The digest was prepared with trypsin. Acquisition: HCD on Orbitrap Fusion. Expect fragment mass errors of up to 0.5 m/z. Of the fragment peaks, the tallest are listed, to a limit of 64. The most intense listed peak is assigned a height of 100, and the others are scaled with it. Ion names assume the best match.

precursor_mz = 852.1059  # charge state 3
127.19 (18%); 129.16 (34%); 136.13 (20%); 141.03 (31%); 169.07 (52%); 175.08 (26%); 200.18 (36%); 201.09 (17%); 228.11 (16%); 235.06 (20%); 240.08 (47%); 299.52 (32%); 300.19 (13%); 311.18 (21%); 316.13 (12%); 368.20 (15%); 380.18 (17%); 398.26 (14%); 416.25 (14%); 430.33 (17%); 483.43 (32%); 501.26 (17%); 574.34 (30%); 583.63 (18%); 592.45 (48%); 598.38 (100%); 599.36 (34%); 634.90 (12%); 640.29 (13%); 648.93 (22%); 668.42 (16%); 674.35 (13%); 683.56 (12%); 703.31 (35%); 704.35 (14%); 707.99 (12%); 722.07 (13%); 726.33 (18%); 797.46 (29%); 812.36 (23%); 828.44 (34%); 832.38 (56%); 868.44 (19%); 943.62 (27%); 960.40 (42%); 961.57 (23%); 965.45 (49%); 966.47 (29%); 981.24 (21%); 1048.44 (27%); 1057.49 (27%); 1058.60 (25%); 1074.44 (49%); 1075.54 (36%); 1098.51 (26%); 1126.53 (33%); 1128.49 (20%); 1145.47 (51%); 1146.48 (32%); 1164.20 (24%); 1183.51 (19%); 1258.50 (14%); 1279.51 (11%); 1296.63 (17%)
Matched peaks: nothing assigned
Candidates: no peptide assigned
Neutral mass: 2553.296 Da